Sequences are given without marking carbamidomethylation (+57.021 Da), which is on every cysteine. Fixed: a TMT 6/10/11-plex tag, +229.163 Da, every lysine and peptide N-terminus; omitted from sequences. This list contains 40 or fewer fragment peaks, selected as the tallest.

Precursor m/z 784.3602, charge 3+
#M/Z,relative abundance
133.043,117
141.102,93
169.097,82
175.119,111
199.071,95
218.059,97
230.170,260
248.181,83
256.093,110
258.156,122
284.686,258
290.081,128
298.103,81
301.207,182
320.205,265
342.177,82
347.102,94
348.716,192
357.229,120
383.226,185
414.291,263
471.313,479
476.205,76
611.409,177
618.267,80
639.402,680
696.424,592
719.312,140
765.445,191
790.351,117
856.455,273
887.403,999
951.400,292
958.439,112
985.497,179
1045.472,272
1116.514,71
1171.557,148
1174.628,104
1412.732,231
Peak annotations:
y(1)+ +R 175.119
y(8)+ 951.400
y(8)++ 476.205
b(1)+ +A 301.207
b(2)+ +L 414.291
b(3)+ +G 471.313
b(5)+ +PA 639.402
b(6)+ +G 696.424
b(7)+ +C 856.455
b(8)+ +E 985.497
b(10)+ +AD 1171.557
y(2)-CH4SO+ 258.156
y(5)-CH4SO+ 618.267
y(6)-CH4SO+ 719.312
y(7)-CH4SO+ 790.351
y(8)-CH4SO+ 887.403
y(9)-CH4SO+ 958.439
y(10)-CH4SO+ 1045.472
y(11)-CH4SO+ 1116.514
a(5)+ 611.409
GCE internal 347.102
imm C(cam) 133.043
whole tag 230.170
Potential peptides:
#1 ALGPAGCEADASAPATCAEM[+15.9949]R	high
Intensity explained: 71%
Bonds covered: 10 of 20
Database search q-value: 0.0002
Protein match: Agrin (AGRN, O00468)
Location: 885-905
Observed mass: 2350.059 Da

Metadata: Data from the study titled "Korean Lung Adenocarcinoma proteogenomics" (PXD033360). Derived from Homo sapiens. Sample details: material: lung tissue; clinical group: never-smoker lung adenocarcinoma without EGFR or ALK alteration; extract: tryptic peptides, high-pH reversed-phase fraction, global proteome; fraction: 21. Protease for the digest: trypsin. The measurements used Q Exactive as the mass spectrometer and HCD for fragmentation.